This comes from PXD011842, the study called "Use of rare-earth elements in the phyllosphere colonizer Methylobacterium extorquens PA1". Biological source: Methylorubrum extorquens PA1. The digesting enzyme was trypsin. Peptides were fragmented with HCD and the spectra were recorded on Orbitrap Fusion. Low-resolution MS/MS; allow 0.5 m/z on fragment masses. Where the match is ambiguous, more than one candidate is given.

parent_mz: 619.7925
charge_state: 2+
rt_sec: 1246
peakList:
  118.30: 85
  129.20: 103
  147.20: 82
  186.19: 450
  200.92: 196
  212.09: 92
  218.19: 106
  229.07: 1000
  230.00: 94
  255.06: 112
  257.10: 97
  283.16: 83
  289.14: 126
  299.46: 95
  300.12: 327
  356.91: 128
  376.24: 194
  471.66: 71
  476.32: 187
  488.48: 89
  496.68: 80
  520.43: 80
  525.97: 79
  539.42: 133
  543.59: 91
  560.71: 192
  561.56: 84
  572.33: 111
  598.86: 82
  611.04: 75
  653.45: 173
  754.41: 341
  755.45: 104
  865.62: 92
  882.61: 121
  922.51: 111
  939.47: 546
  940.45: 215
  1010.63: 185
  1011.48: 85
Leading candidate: [Carbamyl]-GQAGQTNYSAAK 0.85
Modified residues: carbamylation on the N-terminus; Formula: C50H79N17O20; Cleavages seen: 10 of 11
Identified fragments:
229.07 → b2
939.47 → y9
754.41 → y7
300.12 → b3
940.45 → y9 iso1
376.24 → y4
1010.63 → y10
653.45 → y6
539.42 → y5
289.14 → y3
882.61 → y8
922.51 → y9-NH3 or a9
218.19 → y2
755.45 → y7 iso1
129.20 → y1-H2O
212.09 → b2-NH3
1011.48 → y10 iso1
283.16 → b3-NH3
147.20 → y1
496.68 → y10-H2O²⁺
611.04 → precursor-H2O²⁺